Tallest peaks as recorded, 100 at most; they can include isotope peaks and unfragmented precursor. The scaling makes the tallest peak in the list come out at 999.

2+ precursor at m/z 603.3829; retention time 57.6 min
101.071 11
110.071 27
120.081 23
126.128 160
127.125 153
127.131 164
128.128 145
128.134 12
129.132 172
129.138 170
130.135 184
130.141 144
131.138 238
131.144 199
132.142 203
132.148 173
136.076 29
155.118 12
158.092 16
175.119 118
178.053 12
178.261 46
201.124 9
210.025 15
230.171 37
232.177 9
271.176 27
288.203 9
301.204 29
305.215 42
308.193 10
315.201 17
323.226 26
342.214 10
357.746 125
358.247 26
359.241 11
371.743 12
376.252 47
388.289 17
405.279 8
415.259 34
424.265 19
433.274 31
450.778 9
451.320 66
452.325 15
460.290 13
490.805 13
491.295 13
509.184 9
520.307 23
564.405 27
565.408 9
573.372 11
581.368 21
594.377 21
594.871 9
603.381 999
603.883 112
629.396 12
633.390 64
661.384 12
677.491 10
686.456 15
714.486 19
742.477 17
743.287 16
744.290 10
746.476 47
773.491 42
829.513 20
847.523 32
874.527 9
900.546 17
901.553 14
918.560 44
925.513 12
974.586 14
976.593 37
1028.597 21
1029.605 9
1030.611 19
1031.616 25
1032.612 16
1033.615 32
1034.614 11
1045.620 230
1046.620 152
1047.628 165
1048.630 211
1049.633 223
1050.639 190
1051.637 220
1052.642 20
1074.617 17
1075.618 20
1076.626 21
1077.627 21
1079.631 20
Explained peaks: y1+ +R at 175.119; y2+ +I at 288.203; y3+ +A at 359.241; y4+ +T at 460.290; y5+ +L at 573.372; y6+ +L at 686.456; y7+ +S at 773.491; b1+ +(+304.21)-Q at 433.274; b2+ +S at 520.307; b3+ +L at 633.390; b4+ +L at 746.476; b5+ +T at 847.523; b6+ +A at 918.560; y1-NH3+ at 158.092; y2-NH3+ at 271.176; y3-NH3+ at 342.214; b5-H2O+ at 829.513; b6-H2O+ at 900.546; a1+ at 405.279; parent-H2O++ at 594.377; parent-NH3++ at 594.871; parent++ at 603.381; int SLLT at 415.259; Q immonium at 101.071; tag ion at 305.215; tag reporter at 126.128; tag reporter at 127.125; tag reporter at 127.131; tag reporter at 128.128; tag reporter at 128.134; tag reporter at 129.132; tag reporter at 129.138; tag reporter at 130.135; tag reporter at 130.141; tag reporter at 131.138; tag reporter at 131.144; tag reporter at 132.142; tag reporter at 132.148; parent++ M+1 at 603.883; b6-H2O+ M+1 at 901.553
Ranking:
#1 (+304.21)-QSLLTAIR | 99%
Elemental formula: C47[13C]7H97N13[15N]2O15
Calculated monoisotopic mass: 1204.7464 Da
Intensity explained: 61%
Species: Mus musculus
Observed mass: 1204.751 Da
Order taken from the database: none

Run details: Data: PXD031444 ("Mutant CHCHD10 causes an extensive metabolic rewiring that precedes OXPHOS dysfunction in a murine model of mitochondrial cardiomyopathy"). The material is from Mus musculus. Experimental condition: material: heart. Digestion of the proteins employed trypsin. Acquisition: HCD on Orbitrap Fusion Lumos.